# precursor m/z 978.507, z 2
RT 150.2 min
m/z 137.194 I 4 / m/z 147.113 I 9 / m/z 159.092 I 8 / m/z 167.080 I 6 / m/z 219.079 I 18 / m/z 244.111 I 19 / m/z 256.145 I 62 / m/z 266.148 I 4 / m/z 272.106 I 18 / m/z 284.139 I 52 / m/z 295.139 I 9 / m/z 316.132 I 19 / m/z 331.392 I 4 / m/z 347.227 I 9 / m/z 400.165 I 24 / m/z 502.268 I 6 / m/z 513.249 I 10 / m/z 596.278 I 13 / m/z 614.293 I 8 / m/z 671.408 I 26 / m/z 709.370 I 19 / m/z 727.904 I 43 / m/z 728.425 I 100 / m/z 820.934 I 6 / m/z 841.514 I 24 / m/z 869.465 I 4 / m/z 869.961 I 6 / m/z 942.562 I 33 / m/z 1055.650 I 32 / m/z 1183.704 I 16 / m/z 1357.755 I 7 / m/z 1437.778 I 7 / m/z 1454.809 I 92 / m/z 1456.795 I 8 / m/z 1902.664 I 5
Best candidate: SMPWPC(pam)QLTIGPNLSIK - 90%
Formula: C88H142N22O24S2 | Monoisotopic mass: 1955.0009 Da | Explained intensity: 89% | Bond coverage: 12 of 16 | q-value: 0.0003 | Protein match: X-ray repair cross-complementing protein 5 (Xrcc5, P27641) | Organism: Mus musculus | Neutral mass: 1954.999 Da | Order not shown by the fragments: S1-M2, P12-L14, S15-I16
Explained peaks:
y1 147.113
immonium W 159.092
b2 219.079
int. PC(pam)-28 244.111
int. PW-28 256.145
int. PC(pam) 272.106
int. PW 284.139
b3 316.132
y3 347.227
int. PC(pam)Q 400.165
int. PC(pam)QL 513.249
int. PC(pam)QLT 614.293
y6 671.408
y13(2+) 727.904
y7 728.425
y14(2+) 820.934
y8 841.514
y15(2+) 869.465
y15(2+) iso1 869.961
y9 942.562
y10 1055.650
y11 1183.704
y12 1357.755
y13-17 1437.778
y13 1454.809

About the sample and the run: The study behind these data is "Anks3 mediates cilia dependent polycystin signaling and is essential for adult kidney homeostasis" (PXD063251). Sample: Mus musculus. Recorded for this sample: strain: Pkd1 flox/flox; Pax8rtTA; TetOCre; material: primary kidney cell culture; extract: anti-Anks3 immunoprecipitate, 75 kDa gel band. The protein sample was treated with trypsin for digestion. The instrument was Q Exactive Plus.